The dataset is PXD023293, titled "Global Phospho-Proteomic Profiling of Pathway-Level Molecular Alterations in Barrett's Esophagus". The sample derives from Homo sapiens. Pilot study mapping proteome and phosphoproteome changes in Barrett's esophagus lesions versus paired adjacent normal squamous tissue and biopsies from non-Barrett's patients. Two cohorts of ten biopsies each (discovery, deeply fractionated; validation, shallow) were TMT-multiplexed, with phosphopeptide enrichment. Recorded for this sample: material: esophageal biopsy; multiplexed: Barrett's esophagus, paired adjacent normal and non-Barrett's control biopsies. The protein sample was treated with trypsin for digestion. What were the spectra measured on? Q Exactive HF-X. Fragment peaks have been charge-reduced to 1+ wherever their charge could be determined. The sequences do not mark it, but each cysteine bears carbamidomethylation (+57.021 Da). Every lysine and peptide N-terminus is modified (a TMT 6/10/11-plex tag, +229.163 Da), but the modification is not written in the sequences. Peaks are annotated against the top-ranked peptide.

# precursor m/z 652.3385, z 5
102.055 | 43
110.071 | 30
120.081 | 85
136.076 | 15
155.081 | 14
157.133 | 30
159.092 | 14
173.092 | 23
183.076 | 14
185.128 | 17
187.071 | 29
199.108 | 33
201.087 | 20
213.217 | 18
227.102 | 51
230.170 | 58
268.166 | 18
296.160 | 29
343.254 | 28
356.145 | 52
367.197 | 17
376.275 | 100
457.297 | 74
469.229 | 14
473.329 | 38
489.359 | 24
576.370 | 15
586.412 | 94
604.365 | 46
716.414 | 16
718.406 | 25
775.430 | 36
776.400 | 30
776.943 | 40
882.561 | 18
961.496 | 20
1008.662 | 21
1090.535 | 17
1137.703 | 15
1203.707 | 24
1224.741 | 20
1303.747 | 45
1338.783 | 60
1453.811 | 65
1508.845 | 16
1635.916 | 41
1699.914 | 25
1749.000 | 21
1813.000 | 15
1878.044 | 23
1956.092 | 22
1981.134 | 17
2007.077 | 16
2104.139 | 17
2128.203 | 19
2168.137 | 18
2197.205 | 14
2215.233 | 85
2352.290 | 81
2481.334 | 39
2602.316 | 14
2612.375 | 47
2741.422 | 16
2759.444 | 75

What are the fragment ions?
376.275,y1 +K
489.359,y2 +L
586.412,y3 +P
882.561,y6 +PAQ
1224.741,y8 +WR
1338.783,y9 +N
1453.811,y10 +D
776.943,y11(2+) +V
1699.914,y12 +M[Oxidation]
1813.000,y13 +L
2168.137,y16 +PEE
343.254,b1 +L
457.297,b2 +N
604.365,b3 +F
718.406,b4 +N
775.430,b5 +G
961.496,b7 +EG
1090.535,b8 +E
1635.916,y12-CH4SO
1749.000,y13-CH4SO
1878.044,y14-CH4SO
2007.077,y15-CH4SO
2104.139,y16-CH4SO
576.370,a3
356.145,internal-EPE
469.229,internal-PEEL
102.055,Imm-E
120.081,Imm-F
159.092,Imm-W
230.170,cleaved tag

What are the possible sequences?
1) LNFNGEGEPEELM[Oxidation]VDNWRPAQPLK	99%

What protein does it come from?
Carbonic anhydrase 2 (CA2, P00918), residues 228 to 251.

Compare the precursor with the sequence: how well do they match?
Calculated m/z 652.3391 implies an error of -1.0 ppm.

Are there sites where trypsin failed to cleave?
No missed sites.

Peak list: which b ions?
b1, b2, b3, b4, b5, b7 and b8.